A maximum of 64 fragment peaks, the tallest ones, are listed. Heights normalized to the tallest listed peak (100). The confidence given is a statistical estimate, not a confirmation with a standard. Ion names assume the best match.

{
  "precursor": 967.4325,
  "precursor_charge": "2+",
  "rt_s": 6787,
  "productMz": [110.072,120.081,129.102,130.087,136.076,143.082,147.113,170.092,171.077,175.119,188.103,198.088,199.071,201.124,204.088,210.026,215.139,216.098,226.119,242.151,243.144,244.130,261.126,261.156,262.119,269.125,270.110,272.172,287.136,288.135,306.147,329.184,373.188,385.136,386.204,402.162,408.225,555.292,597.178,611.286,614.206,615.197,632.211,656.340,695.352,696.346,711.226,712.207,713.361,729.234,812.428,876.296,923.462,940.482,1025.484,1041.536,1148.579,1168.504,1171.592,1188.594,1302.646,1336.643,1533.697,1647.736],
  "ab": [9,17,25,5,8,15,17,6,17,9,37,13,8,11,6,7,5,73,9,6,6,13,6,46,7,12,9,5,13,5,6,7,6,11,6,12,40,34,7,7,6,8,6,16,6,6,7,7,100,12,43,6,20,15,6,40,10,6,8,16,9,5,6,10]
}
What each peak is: 147.11 [y1], 261.16 [y2], 408.23 [y3], 555.29 [y4], 656.34 [y5], 713.36 [y6], 812.43 [y7], 940.48 [y8], 1041.54 [y9], 1188.59 [y10], 1302.65 [y11], 1647.74 [y14], 216.10 [b2], 287.14 [b3], 402.16 [b4], 632.21 [b6], 129.10 [y1-H2O], 130.09 [y1-NH3], 243.14 [y2-H2O], 244.13 [y2-NH3], 695.35 [y6-H2O], 923.46 [y8-NH3], 198.09 [b2-H2O], 199.07 [b2-NH3], 269.13 [b3-H2O], 270.11 [b3-NH3], 385.14 [b4-NH3], 614.21 [b6-H2O], 615.20 [b6-NH3], 729.23 [b7-NH3], 876.30 [b8-NH3], 188.10 [a2], 262.12 [internal NF], 288.14 [internal GTF-H2O], 306.15 [internal GTF], 329.18 [internal TQV], 386.20 [internal TQVG], 120.08 [F immonium]
Proposed peptide: NTADDDNFTQVGTFFNK (high)
Molecular formula: C84H120N22O31
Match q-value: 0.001
Measured neutral mass: 1932.850 Da
Specificity: one end was not made by the enzyme
Order taken from the database: N1-T2

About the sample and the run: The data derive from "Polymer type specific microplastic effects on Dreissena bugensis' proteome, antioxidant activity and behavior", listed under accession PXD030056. The biological material was derived from Dreissena rostriformis bugensis. Experimental condition: material: digestive gland. enzyme=trypsin. Analysis was carried out on Q Exactive HF-X.